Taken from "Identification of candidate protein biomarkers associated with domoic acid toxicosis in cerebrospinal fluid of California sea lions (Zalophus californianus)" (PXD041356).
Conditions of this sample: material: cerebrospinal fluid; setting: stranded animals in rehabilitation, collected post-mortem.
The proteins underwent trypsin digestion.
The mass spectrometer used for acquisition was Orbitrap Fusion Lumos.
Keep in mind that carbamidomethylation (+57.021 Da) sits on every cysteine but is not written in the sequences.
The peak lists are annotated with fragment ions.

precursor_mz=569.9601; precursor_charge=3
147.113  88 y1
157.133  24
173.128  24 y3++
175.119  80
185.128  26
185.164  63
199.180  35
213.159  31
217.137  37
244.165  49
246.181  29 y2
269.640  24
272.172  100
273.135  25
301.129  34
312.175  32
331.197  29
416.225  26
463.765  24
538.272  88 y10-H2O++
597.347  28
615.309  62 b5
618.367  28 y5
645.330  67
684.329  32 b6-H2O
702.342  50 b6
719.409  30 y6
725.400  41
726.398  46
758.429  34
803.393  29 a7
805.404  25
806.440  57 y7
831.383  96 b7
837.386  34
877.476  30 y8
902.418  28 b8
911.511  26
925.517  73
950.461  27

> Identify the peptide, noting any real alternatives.
IRTEDSEASTCIVVK (firm, 99%)

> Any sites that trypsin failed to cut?
Uncut after R2; total 1.

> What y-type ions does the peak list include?
y1, y2, y3, y5, y6, y7 and y8.

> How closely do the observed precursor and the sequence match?
Using the theoretical m/z of 569.9576, one obtains an error of +4.4 ppm.